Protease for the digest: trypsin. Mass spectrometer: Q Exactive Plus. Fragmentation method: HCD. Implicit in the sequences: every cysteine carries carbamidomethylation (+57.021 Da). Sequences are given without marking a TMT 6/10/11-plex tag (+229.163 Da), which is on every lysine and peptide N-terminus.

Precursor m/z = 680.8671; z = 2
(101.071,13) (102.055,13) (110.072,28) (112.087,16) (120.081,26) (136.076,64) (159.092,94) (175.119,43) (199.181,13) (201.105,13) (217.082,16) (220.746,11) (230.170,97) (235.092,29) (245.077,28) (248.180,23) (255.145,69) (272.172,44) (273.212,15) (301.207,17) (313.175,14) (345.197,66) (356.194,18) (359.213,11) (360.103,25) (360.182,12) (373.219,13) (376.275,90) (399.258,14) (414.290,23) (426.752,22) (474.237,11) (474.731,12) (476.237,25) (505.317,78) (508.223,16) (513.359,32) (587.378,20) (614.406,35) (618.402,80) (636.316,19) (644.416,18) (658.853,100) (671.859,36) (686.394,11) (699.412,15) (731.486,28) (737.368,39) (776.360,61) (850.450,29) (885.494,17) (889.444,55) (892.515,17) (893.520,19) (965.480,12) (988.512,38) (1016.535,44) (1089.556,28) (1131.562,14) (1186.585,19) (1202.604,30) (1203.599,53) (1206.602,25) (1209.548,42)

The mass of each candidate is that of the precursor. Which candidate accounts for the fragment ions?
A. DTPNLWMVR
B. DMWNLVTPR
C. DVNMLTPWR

DMWNLVTPR, listed as B.

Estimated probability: 0.99
Peak identities: {"immonium R-17": 112.087, "immonium W": 159.092, "y1": 175.119, "cleaved tag": 230.170, "y2-17": 255.145, "y2": 272.172, "b1": 345.197, "y3-17": 356.194, "y3": 373.219, "b2": 476.237, "precursor-18(2+)": 671.859, "y6": 699.412, "b4": 776.360, "y7": 885.494, "b5": 889.444, "b6": 988.512, "y8": 1016.535, "b7": 1089.556}
Another precursor seems to contribute: EYNTLDEDVILEK (3+), giving y1 376.275, y2 505.317, y3 618.402, b3 636.316, y4 731.486, b4 737.368, b5 850.450, b6 965.480, b8 1209.548